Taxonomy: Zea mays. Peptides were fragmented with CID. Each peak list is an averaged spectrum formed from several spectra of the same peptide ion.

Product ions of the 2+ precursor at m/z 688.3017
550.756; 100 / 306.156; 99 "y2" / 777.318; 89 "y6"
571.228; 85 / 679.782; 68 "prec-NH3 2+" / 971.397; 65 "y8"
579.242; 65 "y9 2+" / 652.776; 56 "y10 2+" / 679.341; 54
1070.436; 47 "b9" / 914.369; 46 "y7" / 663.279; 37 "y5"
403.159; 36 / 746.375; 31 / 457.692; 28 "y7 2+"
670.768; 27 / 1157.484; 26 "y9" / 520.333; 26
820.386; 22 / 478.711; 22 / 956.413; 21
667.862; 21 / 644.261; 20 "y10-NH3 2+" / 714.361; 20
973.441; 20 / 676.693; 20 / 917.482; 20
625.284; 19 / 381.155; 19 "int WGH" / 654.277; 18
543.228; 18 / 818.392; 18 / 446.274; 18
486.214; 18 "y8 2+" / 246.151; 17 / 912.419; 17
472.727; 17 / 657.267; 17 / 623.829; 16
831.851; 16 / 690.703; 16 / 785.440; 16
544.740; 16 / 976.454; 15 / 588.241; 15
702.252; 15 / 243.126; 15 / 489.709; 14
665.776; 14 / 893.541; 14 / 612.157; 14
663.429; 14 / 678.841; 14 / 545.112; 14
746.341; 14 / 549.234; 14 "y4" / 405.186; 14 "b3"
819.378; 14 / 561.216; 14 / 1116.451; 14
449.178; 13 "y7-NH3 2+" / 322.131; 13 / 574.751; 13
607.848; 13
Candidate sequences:
1) AFWGHNNQDMR: 99%
Chemical formula: C59H82N20O17S
Theoretical neutral mass: 1374.5888 Da
Share of listed intensity explained: 42%
Stretches of unproven order: Q8-D9, M10-R11